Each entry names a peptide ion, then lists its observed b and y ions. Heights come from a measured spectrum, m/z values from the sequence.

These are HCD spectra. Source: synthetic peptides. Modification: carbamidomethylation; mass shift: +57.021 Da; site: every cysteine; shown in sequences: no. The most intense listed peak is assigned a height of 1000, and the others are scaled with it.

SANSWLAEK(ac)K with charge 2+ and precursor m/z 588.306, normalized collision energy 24
{630.382, 1000} y5
{517.298, 800} y4
{816.461, 560} y6
{903.493, 510} y7
{1017.536, 420} y8
{509.272, 300} y8²⁺
{159.076, 240} b2
{446.261, 230} y3
{360.151, 220} b4
{317.218, 210} y2
{147.113, 160} y1
{273.119, 130} b3
{546.231, 90} b5
{659.315, 70} b6
{1029.500, 40} b9
{408.734, 20} y6²⁺
{452.250, 20} y7²⁺
{730.352, 20} b7

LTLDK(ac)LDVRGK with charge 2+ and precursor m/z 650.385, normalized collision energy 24
{543.319, 1000} y9²⁺
{593.843, 570} y10²⁺
{459.304, 470} y4
{972.547, 450} y8
{574.331, 430} y5
{687.415, 420} y6
{857.520, 390} y7
{215.139, 350} b2
{1085.631, 350} y9
{443.250, 190} b4
{486.777, 190} y8²⁺
{841.467, 180} b7
{360.235, 160} y3
{613.356, 160} b5
{429.264, 120} y7²⁺
{204.134, 110} y2
{147.113, 90} y1
{726.440, 90} b6
{1096.636, 80} b9
{548.822, 30} b9²⁺
{1153.658, 30} b10
{1186.679, 30} y10

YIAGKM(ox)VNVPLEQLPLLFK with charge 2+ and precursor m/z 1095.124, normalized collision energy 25
{1197.724, 1000} y10
{617.402, 571} y5
{992.523, 571} b9
{957.050, 428} y17²⁺
{921.531, 286} y16²⁺
{1410.836, 286} y12
{533.308, 214} b5
{1572.845, 214} b14
{1656.939, 214} y14
{680.344, 143} b6
{779.412, 143} b7
{1509.904, 143} y13
{294.181, 71} y2
{348.192, 71} b3
{730.486, 71} y6
{786.926, 71} b14²⁺
{858.545, 71} y7
{891.995, 71} b16²⁺
{893.455, 71} b8
{987.587, 71} y8
{1022.071, 71} b18²⁺
{1296.793, 71} y11

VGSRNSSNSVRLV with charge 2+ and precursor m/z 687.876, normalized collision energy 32
{638.342, 1000} y12²⁺
{572.794, 510} b11²⁺
{687.415, 340} y6
{975.522, 180} y9
{629.337, 130} b12²⁺
{400.230, 100} b4
{774.447, 90} y7
{861.479, 90} y8
{988.481, 80} b10
{231.170, 60} y2
{387.271, 60} y3
{889.412, 60} b9
{802.380, 50} b8
{514.273, 40} b5
{486.340, 30} y4
{573.372, 30} y5
{601.305, 30} b6
{157.097, 20} b2
{244.129, 20} b3
{445.210, 20} b9²⁺
{609.831, 20} y11²⁺
{494.744, 10} b10²⁺

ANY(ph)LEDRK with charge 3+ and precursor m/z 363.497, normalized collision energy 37
{547.283, 1000} y4
{303.214, 790} y2
{418.241, 610} y3
{660.367, 510} y5
{429.117, 360} b3
{186.087, 350} b2
{147.113, 320} y1
{152.111, 160} y2²⁺
{330.687, 160} y5²⁺
{786.271, 80} b6

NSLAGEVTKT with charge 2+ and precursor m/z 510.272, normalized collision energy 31
{705.378, 1000} y7
{577.319, 690} y5
{634.341, 620} y6
{202.082, 450} b2
{315.166, 440} b3
{818.462, 400} y8
{349.208, 330} y3
{248.160, 250} y2
{120.066, 230} y1
{448.277, 170} y4
{905.494, 90} y9
{386.203, 50} b4